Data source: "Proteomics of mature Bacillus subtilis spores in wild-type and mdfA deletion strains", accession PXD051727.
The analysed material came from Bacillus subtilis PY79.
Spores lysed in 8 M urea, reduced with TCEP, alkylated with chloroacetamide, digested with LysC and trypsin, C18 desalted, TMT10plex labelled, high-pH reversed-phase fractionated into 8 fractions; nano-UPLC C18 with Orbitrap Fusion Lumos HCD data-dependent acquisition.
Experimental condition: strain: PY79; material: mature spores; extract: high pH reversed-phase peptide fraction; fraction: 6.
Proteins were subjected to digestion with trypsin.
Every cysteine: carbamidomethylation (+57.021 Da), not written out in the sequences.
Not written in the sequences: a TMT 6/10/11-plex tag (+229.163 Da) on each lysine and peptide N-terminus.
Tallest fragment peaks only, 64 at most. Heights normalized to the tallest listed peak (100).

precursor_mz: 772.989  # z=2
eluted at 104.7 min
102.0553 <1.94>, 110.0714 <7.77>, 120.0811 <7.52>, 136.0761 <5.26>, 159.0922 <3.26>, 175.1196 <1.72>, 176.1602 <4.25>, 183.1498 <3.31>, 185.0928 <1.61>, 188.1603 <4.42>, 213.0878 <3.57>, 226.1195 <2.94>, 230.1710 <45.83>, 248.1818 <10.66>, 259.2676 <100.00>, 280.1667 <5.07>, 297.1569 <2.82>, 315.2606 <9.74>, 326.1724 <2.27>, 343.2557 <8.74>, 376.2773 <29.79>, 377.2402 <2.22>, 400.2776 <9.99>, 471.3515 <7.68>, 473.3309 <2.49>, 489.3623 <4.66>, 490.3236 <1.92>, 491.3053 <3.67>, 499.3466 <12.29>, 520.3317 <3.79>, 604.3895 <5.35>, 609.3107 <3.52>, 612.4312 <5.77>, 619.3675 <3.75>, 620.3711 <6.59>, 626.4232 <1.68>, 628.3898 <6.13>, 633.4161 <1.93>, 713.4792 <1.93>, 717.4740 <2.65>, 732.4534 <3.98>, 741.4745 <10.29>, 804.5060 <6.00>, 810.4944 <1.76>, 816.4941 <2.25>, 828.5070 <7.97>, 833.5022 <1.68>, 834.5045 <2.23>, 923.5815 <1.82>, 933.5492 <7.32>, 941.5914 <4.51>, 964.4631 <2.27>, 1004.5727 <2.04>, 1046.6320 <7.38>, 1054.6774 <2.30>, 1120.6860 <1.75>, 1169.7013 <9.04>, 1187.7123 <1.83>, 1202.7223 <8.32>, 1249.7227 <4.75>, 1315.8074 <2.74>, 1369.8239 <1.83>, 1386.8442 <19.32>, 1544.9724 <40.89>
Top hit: IGVIESLLDK - 0.99
Modified residues: only the fixed ones
Chemical formula: C65[13C]8H127N13[15N]2O20
Theoretical neutral mass: 1543.9591 Da
Intensity explained: 50%
Cleavages seen: 9 of 9
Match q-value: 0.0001
Protein match: Phosphoglycerate kinase (pgk, P40924)
Location: 202-211
Protein's organism: Bacillus subtilis
Measured neutral mass: 1543.963 Da
Residues the ladder does not order: none
Explained peaks: {"102.0553": "imm E", "230.1710": "tag ion", "315.2606": "a1", "343.2557": "b1", "376.2773": "y1", "400.2776": "b2", "471.3515": "a3", "491.3053": "y2", "499.3466": "b3", "604.3895": "y3", "612.4312": "b4", "713.4792": "a5", "717.4740": "y4", "741.4745": "b5", "804.5060": "y5", "810.4944": "b6-H2O", "828.5070": "b6", "923.5815": "b7-H2O", "933.5492": "y6", "941.5914": "b7", "1046.6320": "y7", "1054.6774": "b8", "1169.7013": "b9", "1202.7223": "y9", "1544.9724": "p"}